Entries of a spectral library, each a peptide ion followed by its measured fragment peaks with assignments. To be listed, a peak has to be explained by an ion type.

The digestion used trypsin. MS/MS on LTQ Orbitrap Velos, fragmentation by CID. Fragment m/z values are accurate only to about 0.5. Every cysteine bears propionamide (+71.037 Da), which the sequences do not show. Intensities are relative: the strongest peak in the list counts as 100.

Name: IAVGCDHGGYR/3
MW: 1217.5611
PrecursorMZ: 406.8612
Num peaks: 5
185.1 7 b2
345.6 4 y9+++
468.3 17 y8++
517.9 100 y9++
553.4 27 y10++
How sure: high